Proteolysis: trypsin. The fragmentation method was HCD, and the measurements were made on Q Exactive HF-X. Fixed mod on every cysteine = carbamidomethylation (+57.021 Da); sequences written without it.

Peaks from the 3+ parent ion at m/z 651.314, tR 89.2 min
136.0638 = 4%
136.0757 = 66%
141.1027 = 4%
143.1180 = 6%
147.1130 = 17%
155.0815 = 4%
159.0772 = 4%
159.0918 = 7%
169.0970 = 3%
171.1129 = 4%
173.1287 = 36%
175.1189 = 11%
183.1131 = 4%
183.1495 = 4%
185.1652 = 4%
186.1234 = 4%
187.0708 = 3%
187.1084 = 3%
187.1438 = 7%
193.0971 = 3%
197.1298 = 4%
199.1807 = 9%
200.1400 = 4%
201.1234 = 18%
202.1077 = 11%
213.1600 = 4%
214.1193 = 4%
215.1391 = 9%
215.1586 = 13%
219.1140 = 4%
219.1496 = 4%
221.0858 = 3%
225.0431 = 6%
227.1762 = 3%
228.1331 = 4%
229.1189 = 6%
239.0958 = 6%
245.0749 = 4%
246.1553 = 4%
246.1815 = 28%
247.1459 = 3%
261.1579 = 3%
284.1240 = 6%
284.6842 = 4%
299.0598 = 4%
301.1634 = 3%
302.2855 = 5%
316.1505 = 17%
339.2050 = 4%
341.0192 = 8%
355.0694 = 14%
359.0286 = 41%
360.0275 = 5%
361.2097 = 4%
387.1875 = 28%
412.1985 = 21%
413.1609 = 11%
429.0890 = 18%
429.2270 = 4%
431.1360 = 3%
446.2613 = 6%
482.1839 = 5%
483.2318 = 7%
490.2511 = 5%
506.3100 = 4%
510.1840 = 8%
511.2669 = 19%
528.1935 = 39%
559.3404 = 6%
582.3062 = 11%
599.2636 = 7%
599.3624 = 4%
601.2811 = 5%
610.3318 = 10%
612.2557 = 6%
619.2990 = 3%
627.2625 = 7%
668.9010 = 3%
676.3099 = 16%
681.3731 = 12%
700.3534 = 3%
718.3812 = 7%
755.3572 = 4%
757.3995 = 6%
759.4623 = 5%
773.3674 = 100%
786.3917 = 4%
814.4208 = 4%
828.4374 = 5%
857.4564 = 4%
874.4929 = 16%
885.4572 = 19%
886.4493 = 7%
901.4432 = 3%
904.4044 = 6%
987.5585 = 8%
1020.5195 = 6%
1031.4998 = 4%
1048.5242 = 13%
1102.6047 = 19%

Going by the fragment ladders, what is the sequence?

From precursor m/z 651.314 and charge 3+, the neutral mass comes to 1950.920 Da.

From the C-terminus, the y series, with water plus one proton (19.018) as its origin:
y1 147.1130: +128.0952 = K
y2 246.1815: +99.0685 = V
y3 361.2097: +115.0282 = D
y4 490.2511: +129.0414 = E
y5 619.2990: +129.0479 = E
y6 676.3099: +57.0109 = G
y7 773.3674: +97.0575 = P
y8 904.4044: +131.0370 = M
From the last y ion to the intact peptide (MH+): 1047.52 = a gap of unknown composition

b ladder as read from the N-terminus, with a proton (1.007) as the base:
b2 169.0970: +168.0897 = a gap, perhaps A + P
b4 483.2318: +314.1348 = a gap, perhaps Q + W
b5 582.3062: +99.0744 = V
b6 681.3731: +99.0669 = V
b7 828.4374: +147.0643 = F
b8 885.4572: +57.0198 = G
b9 1048.5242: +163.0670 = Y

What the steps support is [168.0897 Da][314.1348 Da]VVFGYMPGEEDVK; they leave the rest open.

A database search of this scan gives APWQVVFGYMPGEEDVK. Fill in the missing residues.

168.0897: AP, 168.090 by calculation
314.1348: WQ, 314.138 by calculation
Its calculated mass is 1950.919 Da, and the precursor gives 1950.920.

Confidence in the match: 99%
Fragment ions:
immonium Y	136.0757
a2	141.1027
y1	147.1130
immonium W	159.0918
b2	169.0970
y2	246.1815
internal PGE	284.1240
y3	361.2097
y7²⁺	387.1875
internal PWQ	412.1985
b4	483.2318
y4	490.2511
internal PWQV	511.2669
internal PGEED	528.1935
b5	582.3062
y5-H2O	601.2811
internal PWQVV	610.3318
y5	619.2990
internal PGEEDV	627.2625
y6	676.3099
b6	681.3731
y7-H2O	755.3572
internal PWQVVF	757.3995
y7	773.3674
b7	828.4374
b8	885.4572
y8	904.4044
b9-NH3	1031.4998
b9	1048.5242